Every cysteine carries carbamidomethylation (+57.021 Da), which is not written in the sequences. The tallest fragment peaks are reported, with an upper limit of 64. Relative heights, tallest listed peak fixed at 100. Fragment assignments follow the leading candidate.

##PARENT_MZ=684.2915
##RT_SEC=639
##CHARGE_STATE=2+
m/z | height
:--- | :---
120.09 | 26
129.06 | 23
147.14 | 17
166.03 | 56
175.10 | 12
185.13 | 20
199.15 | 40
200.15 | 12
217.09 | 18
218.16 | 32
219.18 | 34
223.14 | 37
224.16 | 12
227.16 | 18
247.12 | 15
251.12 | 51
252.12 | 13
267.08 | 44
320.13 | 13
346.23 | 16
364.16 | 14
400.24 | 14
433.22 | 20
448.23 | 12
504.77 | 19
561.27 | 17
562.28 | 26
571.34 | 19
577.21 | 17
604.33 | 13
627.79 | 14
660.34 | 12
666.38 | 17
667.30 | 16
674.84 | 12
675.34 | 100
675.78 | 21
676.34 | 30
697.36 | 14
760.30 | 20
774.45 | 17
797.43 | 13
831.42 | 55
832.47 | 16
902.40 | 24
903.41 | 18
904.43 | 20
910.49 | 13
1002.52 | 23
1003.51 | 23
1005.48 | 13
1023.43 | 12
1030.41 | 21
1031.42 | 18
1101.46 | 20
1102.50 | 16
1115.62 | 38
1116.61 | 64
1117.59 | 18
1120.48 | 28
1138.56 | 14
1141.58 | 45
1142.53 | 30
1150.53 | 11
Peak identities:
m/z 166.03: y1
m/z 267.08: y2
m/z 217.09: b2
m/z 760.30: b6
m/z 831.42: b7
m/z 902.40: b8
m/z 1030.41: b9
m/z 1101.46: b10
m/z 199.15: b2-H2O
m/z 604.33: a5
m/z 320.13: a3 or y3-H2O
m/z 675.34: p-H2O²⁺
m/z 120.09: imm. F
m/z 832.47: b7 13C
m/z 1031.42: b9 13C
m/z 1102.50: b10 13C
Suggested sequence: SEMFHQAAQATM[Oxidation] (prob. 0.99)
Modified residues: oxidation on M12
Monoisotopic mass: 1366.5646 Da
Precursor error: +2.8 ppm
Intensity explained: 33%
Protein match: Radical SAM domain protein (Nmar_0115, A9A154)
Position in protein: 548-559
Order not shown by the fragments: S1-E2, M3-Q6

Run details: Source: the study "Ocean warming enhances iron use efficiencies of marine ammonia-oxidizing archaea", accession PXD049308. The specimen is from Nitrosopumilus maritimus SCM1. The sample: strain: SCM1; material: whole cells; medium: trace metal clean medium with 1 mM ammonia. Digestion protease: trypsin. Spectra were acquired on Orbitrap Fusion. Fragment masses are of low resolution, good to about 0.5 m/z.